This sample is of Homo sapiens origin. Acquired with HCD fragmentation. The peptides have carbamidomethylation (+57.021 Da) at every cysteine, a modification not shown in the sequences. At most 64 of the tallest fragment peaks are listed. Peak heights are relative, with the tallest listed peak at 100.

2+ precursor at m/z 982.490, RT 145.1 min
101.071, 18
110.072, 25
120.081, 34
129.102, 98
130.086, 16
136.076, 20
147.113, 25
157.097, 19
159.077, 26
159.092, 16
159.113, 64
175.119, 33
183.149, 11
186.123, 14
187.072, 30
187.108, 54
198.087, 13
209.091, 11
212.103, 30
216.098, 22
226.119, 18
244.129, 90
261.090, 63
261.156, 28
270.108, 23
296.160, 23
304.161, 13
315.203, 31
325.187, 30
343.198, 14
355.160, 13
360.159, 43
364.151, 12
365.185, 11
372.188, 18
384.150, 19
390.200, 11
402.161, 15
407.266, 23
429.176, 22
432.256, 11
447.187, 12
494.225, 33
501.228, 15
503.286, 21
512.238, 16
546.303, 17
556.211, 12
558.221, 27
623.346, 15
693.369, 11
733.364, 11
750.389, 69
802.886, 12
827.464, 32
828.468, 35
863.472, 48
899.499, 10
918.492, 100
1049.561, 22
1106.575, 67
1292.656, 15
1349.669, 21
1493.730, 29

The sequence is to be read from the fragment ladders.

The precursor at m/z 982.490, charge 2+, has a neutral mass of 1962.965 Da.

The y ladder begins at 19.018 (water plus a proton) and is read from the C-terminus:
y1 175.119: +156.101 = R
y2 304.161: +129.042 = E
y3 432.256: +128.095 = K
y4 546.303: +114.047 = N
y5 693.369: +147.066 = F
y6 750.389: +57.020 = G
y7 863.472: +113.083 = L/I
y8 1049.561: +186.089 = W
y9 1106.575: +57.014 = G
y10 1292.656: +186.081 = W
y11 1349.669: +57.013 = G
y13 1493.730: +144.061 = a gap that may be G + S (this step gives no order)
Last y ion to whole peptide (MH+): 470.24 = a gap of unknown composition

We read the b series from the N-terminus, starting from a proton (1.007):
b2 187.108: +186.101 = a gap that may be S + V (this step gives no order)
b3 244.129: +57.021 = G
b4 343.198: +99.069 = V

Joining the ladders at b 343.198 and y 1493.730: 128.05 = Q

From these steps alone: [186.101 Da]GVQ[144.061 Da]GWGWLGFNKER. L = Leu or Ile.

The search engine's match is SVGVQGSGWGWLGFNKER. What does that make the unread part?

186.101 Da is SV, whose residues add up to 186.100.
144.061 Da is GS, whose residues add up to 144.053.
Peptide mass: 1962.970 Da (calculated).

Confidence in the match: 99%
Assigned peaks:
  244.129 b3
  750.389 y6
  1106.575 y9
  159.113 a2
  187.108 b2
  863.472 y7
  120.081 immonium F
  175.119 y1
  315.203 a4
  325.187 b4-H2O
  1493.730 y13
  1049.561 y8
  1349.669 y11
  372.188 internal-NKE
  226.119 b3-H2O
  101.071 immonium Q
  546.303 y4
  159.092 immonium W
  1292.656 y10
  343.198 b4
  304.161 y2
  802.886 y14-NH3^2
  693.369 y5
  733.364 y6-NH3
  432.256 y3